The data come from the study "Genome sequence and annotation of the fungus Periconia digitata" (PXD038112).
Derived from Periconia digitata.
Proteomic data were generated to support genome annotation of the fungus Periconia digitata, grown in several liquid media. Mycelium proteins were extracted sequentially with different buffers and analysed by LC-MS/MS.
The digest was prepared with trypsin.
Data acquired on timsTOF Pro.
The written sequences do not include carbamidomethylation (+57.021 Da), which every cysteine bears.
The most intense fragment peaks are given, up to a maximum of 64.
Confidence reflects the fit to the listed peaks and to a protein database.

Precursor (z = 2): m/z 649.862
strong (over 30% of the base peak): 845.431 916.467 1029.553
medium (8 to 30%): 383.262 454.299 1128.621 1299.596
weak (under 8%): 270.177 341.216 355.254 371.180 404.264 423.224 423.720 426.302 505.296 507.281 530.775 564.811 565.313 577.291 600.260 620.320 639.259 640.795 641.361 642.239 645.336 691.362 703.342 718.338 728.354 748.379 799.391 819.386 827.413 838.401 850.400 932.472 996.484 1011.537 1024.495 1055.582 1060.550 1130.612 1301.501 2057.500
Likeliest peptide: AVVIAPGADTTGKV
ID confidence: very high, 99%
Modifications: none; Calculated monoisotopic mass: 1297.7242 Da; Bond coverage: 8 of 13; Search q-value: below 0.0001; From protein: MFS general substrate transporter (PDIGIT_LOCUS13770, A0A9W4USD2); Position in protein: 492-505; Taxon: Periconia digitata; Order not shown by the fragments: A1-V2, T10-V14
Peak annotations:
- b3, 270.177
- b4, 383.262
- y9++, 423.224
- a5, 426.302
- b5, 454.299
- y5, 505.296
- y12++, 564.811
- y6, 620.320
- y7, 691.362
- y8, 748.379
- y9-H2O, 827.413
- y9, 845.431
- y10, 916.467
- y11-H2O, 1011.537
- y11, 1029.553
- y12, 1128.621